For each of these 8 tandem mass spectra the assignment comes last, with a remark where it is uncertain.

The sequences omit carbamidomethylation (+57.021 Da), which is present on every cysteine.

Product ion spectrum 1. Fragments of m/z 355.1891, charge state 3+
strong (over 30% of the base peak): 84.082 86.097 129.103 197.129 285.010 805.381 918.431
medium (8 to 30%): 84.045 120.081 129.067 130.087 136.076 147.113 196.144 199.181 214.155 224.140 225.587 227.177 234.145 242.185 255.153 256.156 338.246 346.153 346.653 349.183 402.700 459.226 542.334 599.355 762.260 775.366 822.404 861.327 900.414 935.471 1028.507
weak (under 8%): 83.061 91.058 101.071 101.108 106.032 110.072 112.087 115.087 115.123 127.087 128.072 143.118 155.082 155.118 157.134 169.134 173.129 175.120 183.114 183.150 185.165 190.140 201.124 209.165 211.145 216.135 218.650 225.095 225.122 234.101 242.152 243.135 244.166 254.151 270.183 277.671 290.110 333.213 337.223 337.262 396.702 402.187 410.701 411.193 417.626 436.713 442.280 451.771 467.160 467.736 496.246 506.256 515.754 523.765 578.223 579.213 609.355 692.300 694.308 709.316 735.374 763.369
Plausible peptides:
  QIILEQGPK, carrying a potassium ion in place of a proton (+37.956 Da) at an undetermined site (0.90)
From protein: Pyruvate carboxylase (SMACR_05967, A0A8S8ZUM7) | Residues: 516-524 | Organism: Sordaria macrospora
Matched peaks:
m/z 147.113: y1 +K
m/z 244.166: y2 +P
m/z 709.316: y6
m/z 822.404: y7 +I
m/z 242.152: b2 +QI
m/z 763.369: b6
m/z 129.103: y1-H2O
m/z 130.087: y1-NH3
m/z 578.223: y5-H2O
m/z 579.213: y5-NH3
m/z 290.110: y5-NH3 2+
m/z 692.300: y6-NH3
m/z 346.653: y6-NH3 2+
m/z 805.381: y7-NH3
m/z 402.700: y7-H2O 2+
m/z 224.140: b2-H2O
m/z 225.122: b2-NH3
m/z 337.223: b3-H2O
m/z 900.414: b8-NH3
m/z 101.071: a1
m/z 214.155: a2
m/z 735.374: a6
m/z 349.183: prec-H2O 3+
m/z 84.045: Imm-Q-NH3
m/z 84.082: Imm-K-NH3
m/z 86.097: Imm-L/I
m/z 101.108: Imm-K

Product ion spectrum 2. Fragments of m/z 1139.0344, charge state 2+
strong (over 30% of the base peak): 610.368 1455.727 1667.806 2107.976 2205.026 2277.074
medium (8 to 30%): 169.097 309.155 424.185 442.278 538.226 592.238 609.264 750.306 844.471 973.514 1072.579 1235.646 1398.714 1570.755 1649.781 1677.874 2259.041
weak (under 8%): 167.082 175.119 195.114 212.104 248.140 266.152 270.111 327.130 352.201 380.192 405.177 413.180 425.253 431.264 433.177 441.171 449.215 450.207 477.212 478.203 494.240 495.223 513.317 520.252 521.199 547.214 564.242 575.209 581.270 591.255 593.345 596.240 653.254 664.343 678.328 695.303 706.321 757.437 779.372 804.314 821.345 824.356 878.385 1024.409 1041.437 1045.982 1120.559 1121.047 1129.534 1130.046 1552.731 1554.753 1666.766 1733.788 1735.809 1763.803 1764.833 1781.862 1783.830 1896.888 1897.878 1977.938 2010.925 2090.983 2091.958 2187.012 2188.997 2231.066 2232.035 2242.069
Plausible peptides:
  APPNDNPN(deam)GYYVESFPAPGLR selected as M+1 (0.90)
Mods: deamidation on N8 | Elemental formula: C103H146N26O33 | From protein: Uncharacterized protein (SMACR_00524, A0A8S9A2V8) | Residues: 2-22 | Organism: Sordaria macrospora
Matched peaks:
m/z 175.119: y1 +R
m/z 442.278: y4 +PGL
m/z 513.317: y5 +A
m/z 610.368: y6 +P
m/z 757.437: y7 +F
m/z 844.471: y8 +S
m/z 973.514: y9 +E
m/z 1072.579: y10 +V
m/z 1235.646: y11 +Y
m/z 1398.714: y12 +Y
m/z 1455.727: y13 +G
m/z 1570.755: y14 +N(deam)
m/z 1667.806: y15 +P
m/z 1781.862: y16 +N
m/z 1896.888: y17 +D
m/z 2010.925: y18 +N
m/z 2107.976: y19 +P
m/z 2205.026: y20 +P
m/z 169.097: b2 +AP
m/z 266.152: b3 +P
m/z 380.192: b4 +N
m/z 495.223: b5 +D
m/z 609.264: b6 +N
m/z 706.321: b7 +P
m/z 821.345: b8 +N(deam)
m/z 1041.437: b10 +GY
m/z 425.253: y4-NH3
m/z 593.345: y6-NH3
m/z 1552.731: y14-H2O
m/z 1649.781: y15-H2O
m/z 1764.833: y16-NH3
m/z 1045.982: y19-NH3 2+
m/z 2187.012: y20-H2O
m/z 248.140: b3-H2O
m/z 477.212: b5-H2O
m/z 591.255: b6-H2O
m/z 592.238: b6-NH3
m/z 804.314: b8-NH3
m/z 1024.409: b10-NH3
m/z 352.201: a4
m/z 581.270: a6
m/z 1129.534: prec-H2O 2+
m/z 195.114: PP internal
m/z 212.104: PN internal
m/z 270.111: PN(deam)G internal
m/z 309.155: PPN internal
m/z 327.130: PND internal
m/z 424.185: PPND internal
m/z 441.171: PNDN internal
m/z 538.226: PPNDN internal
m/z 596.240: PN(deam)GYY internal
m/z 653.254: PNDNPN(deam) internal
m/z 695.303: PN(deam)GYYV internal
m/z 1897.878: y17 iso1

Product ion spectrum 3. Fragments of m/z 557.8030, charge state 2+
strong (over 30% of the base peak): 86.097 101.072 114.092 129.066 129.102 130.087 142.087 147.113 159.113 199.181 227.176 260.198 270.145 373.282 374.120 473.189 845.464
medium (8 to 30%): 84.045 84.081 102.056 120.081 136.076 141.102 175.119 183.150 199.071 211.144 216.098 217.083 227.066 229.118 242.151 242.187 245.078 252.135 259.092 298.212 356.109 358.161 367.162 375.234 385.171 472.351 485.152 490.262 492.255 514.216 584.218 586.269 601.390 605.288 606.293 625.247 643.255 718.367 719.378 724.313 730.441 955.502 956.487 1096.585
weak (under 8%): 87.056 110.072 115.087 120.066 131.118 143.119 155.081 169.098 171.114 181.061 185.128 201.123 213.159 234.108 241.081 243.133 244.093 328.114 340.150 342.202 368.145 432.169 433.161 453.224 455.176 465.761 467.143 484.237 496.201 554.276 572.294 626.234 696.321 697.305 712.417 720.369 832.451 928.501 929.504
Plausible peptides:
  (fo)-LQDEEVILK (0.85)
Mods: formylation on the N-terminus | Elemental formula: C49H83N11O18 | Precursor error: -0.3 ppm | From protein: Biotin carboxylase (SMACR_09567, A0A8S8ZG96) | Residues: 939-947 | Organism: Sordaria macrospora
Matched peaks:
m/z 147.113: y1 +K
m/z 260.198: y2 +L
m/z 373.282: y3 +I
m/z 472.351: y4 +V
m/z 601.390: y5 +E
m/z 730.441: y6 +E
m/z 845.464: y7 +D
m/z 142.087: b1 +(fo)-L
m/z 270.145: b2 +Q
m/z 385.171: b3 +D
m/z 514.216: b4 +E
m/z 643.255: b5 +E
m/z 129.102: y1-H2O
m/z 130.087: y1-NH3
m/z 242.187: y2-H2O
m/z 955.502: y8-H2O
m/z 956.487: y8-NH3
m/z 252.135: b2-H2O
m/z 367.162: b3-H2O
m/z 368.145: b3-NH3
m/z 496.201: b4-H2O
m/z 625.247: b5-H2O
m/z 626.234: b5-NH3
m/z 724.313: b6-H2O
m/z 114.092: a1
m/z 242.151: a2
m/z 199.181: IL-CO internal
m/z 201.123: EV-CO internal
m/z 213.159: VI internal
m/z 216.098: QD-CO internal
m/z 217.083: DE-CO internal
m/z 227.066: DE-H2O internal
m/z 227.176: IL internal
m/z 229.118: EV internal
m/z 241.081: EE-H2O internal
m/z 244.093: QD internal
m/z 245.078: DE internal
m/z 259.092: EE internal
m/z 340.150: EEV-H2O internal
m/z 342.202: EVI internal
m/z 356.109: DEE-H2O internal
m/z 358.161: EEV internal
m/z 374.120: DEE internal
m/z 473.189: DEEV internal
m/z 84.045: Imm-E-H2O
m/z 84.081: Imm-K-NH3
m/z 86.097: Imm-L/I
m/z 101.072: Imm-Q
m/z 102.056: Imm-E

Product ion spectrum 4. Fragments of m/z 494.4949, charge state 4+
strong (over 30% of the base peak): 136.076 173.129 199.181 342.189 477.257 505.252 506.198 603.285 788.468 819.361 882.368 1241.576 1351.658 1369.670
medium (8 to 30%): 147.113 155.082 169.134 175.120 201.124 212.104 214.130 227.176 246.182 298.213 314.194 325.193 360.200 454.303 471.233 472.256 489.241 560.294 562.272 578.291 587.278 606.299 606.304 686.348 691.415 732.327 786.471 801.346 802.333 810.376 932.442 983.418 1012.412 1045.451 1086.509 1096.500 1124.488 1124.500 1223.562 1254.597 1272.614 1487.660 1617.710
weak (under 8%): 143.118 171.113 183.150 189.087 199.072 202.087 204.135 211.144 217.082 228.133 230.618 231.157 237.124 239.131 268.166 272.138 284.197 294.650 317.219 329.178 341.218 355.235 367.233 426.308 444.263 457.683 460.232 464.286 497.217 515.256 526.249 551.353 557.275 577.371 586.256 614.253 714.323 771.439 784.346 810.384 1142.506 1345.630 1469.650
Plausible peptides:
  RGQYTPVGAYLAGDEIVK with a calcium ion in place of two protons (+37.947 Da) (unlocalised) (0.90)
From protein: Pyruvate carboxylase (SMACR_05967, A0A8S8ZUM7) | Residues: 74-91 | Organism: Sordaria macrospora
Matched peaks:
m/z 147.113: y1 +K
m/z 246.182: y2 +V
m/z 587.278: y11 2+
m/z 1272.614: y12 +V
m/z 1369.670: y13 +P
m/z 214.130: b2 +RG
m/z 342.189: b3 +Q
m/z 505.252: b4 +Y
m/z 606.299: b5 +T
m/z 1254.597: y12-H2O
m/z 1351.658: y13-H2O
m/z 294.650: b5-H2O 2+
m/z 314.194: a3
m/z 477.257: a4
m/z 228.133: VGA internal
m/z 136.076: Imm-Y

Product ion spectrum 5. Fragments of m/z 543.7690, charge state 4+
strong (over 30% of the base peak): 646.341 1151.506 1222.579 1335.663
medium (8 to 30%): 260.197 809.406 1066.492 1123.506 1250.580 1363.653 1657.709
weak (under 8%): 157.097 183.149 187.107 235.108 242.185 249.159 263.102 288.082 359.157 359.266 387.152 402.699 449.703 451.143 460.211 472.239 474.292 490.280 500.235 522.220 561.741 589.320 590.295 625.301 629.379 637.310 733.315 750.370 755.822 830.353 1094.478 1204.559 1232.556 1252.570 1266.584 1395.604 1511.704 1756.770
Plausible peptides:
  GVFDELNLPAGVLYGDDVLK plus a calcium ion in place of two protons (+37.947 Da), site not determined (0.90)
From protein: Fructose-bisphosphate aldolase (SMACR_08213, A0A8S8ZDL3) | Residues: 2-21 | Organism: Sordaria macrospora
Matched peaks:
m/z 260.197: y2 +LK
m/z 359.266: y3 +V
m/z 474.292: y4 +D
m/z 589.320: y5 +D
m/z 646.341: y6 +G
m/z 809.406: y7 +Y
m/z 157.097: b2 +GV
m/z 1094.478: b10
m/z 1151.506: b11 +G
m/z 1250.580: b12 +V
m/z 1363.653: b13 +L
m/z 242.185: y2-H2O
m/z 1232.556: b12-H2O
m/z 1066.492: a10
m/z 1123.506: a11
m/z 1222.579: a12
m/z 1335.663: a13
m/z 288.082: GDD internal
m/z 387.152: GDDV internal
m/z 451.143: YGDD internal

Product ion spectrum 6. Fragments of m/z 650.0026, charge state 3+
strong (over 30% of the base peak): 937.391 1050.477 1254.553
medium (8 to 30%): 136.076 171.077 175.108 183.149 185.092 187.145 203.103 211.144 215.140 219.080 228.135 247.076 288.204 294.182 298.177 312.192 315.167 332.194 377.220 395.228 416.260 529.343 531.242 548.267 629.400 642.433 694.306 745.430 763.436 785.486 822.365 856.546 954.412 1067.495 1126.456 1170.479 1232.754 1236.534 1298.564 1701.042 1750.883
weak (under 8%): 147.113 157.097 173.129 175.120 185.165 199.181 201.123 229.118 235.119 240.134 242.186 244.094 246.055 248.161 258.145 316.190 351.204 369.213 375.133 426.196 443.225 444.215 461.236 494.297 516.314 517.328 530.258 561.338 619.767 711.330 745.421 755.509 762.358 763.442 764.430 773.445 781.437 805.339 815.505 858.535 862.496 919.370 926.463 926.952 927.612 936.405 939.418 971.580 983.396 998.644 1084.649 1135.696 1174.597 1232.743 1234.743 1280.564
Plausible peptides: unknown

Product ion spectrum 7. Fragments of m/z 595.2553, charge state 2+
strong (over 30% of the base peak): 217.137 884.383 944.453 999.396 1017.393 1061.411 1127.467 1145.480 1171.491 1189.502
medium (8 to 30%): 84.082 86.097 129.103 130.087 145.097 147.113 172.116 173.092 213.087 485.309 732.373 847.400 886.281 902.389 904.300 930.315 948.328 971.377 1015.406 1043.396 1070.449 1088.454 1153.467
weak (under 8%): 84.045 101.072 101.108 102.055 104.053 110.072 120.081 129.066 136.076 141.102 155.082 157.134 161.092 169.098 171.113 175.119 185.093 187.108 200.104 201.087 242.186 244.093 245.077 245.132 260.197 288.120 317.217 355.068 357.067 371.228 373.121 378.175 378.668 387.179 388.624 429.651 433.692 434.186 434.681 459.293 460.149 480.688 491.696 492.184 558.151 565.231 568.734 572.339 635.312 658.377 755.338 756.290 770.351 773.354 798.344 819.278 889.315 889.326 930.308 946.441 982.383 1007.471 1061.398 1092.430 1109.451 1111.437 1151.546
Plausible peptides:
  TADEFEAQLK plus a calcium ion in place of two protons (+37.947 Da), site not determined (0.90)
From protein: Uncharacterized protein (SMACR_01282, A0A8S8ZXI4) | Residues: 221-230 | Organism: Sordaria macrospora
Matched peaks:
m/z 147.113: y1 +K
m/z 260.197: y2 +L
m/z 459.293: y4 +AQ
m/z 773.354: y6 +FE(ca)
m/z 387.179: y6 2+
m/z 902.389: y7 +E
m/z 1088.454: y9 +AD
m/z 173.092: b2 +TA
m/z 288.120: b3 +D
m/z 930.315: b8
m/z 1043.396: b9 +L
m/z 129.103: y1-H2O
m/z 130.087: y1-NH3
m/z 242.186: y2-H2O
m/z 371.228: y3-NH3
m/z 755.338: y6-H2O
m/z 378.175: y6-H2O 2+
m/z 378.668: y6-NH3 2+
m/z 884.383: y7-H2O
m/z 999.396: y8-H2O
m/z 1070.449: y9-H2O
m/z 155.082: b2-H2O
m/z 145.097: a2
m/z 1015.406: a9
m/z 1189.502: prec
m/z 84.045: Imm-E-H2O
m/z 84.082: Imm-K-NH3
m/z 86.097: Imm-L/I
m/z 101.072: Imm-Q
m/z 101.108: Imm-K
m/z 102.055: Imm-E
m/z 120.081: Imm-F

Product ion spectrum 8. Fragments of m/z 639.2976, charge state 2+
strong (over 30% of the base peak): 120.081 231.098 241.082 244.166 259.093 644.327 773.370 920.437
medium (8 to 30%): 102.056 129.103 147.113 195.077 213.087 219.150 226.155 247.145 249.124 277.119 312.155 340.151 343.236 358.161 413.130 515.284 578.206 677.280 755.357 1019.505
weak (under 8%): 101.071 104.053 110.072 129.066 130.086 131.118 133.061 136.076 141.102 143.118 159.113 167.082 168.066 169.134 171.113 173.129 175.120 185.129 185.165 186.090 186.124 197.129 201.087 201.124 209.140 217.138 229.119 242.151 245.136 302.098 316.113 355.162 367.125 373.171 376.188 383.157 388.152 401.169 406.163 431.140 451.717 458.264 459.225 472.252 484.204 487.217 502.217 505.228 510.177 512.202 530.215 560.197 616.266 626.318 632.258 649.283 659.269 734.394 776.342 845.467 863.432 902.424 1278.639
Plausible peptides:
  EEVFEEGDVPK (0.99)
Mods: none | Elemental formula: C56H84N12O22 | Precursor error: -1.3 ppm | From protein: Pyruvate carboxylase (SMACR_05967, A0A8S8ZUM7) | Residues: 11-21 | Organism: Sordaria macrospora | Specificity: one end was not made by the enzyme
Matched peaks:
m/z 147.113: y1 +K
m/z 244.166: y2 +P
m/z 343.236: y3 +V
m/z 458.264: y4 +D
m/z 515.284: y5 +G
m/z 644.327: y6 +E
m/z 773.370: y7 +E
m/z 920.437: y8 +F
m/z 1019.505: y9 +V
m/z 259.093: b2 +EE
m/z 358.161: b3 +V
m/z 505.228: b4 +F
m/z 129.103: y1-H2O
m/z 130.086: y1-NH3
m/z 226.155: y2-H2O
m/z 626.318: y6-H2O
m/z 755.357: y7-H2O
m/z 902.424: y8-H2O
m/z 451.717: y8-H2O 2+
m/z 241.082: b2-H2O
m/z 340.151: b3-H2O
m/z 487.217: b4-H2O
m/z 616.266: b5-H2O
m/z 102.056: a1
m/z 231.098: a2
m/z 169.134: VP-CO internal
m/z 197.129: VP internal
m/z 201.124: EV-CO internal
m/z 219.150: VF-CO internal
m/z 229.119: EV internal
m/z 247.145: VF internal
m/z 249.124: FE-CO internal
m/z 277.119: FE internal
m/z 302.098: EGD internal
m/z 312.155: DVP internal
m/z 316.113: EEG internal
m/z 376.188: EVF internal
m/z 388.152: FEE-H2O internal
m/z 401.169: EGDV internal
m/z 406.163: FEE internal
m/z 431.140: EEGD internal
m/z 120.081: Imm-F

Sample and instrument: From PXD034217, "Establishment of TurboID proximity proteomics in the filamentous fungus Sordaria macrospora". Origin (species): Sordaria macrospora. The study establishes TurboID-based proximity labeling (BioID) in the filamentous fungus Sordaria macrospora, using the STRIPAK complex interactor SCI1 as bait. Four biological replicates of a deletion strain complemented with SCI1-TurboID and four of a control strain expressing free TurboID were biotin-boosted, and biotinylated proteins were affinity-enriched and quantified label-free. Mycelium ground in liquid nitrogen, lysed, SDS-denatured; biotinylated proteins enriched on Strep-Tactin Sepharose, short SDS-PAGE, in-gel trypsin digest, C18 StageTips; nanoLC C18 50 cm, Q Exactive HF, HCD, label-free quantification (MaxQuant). The digesting enzyme was trypsin. Instrument: Q Exactive HF. The peak lists were processed by MaxQuant, which moves fragments of known charge to their 1+ m/z.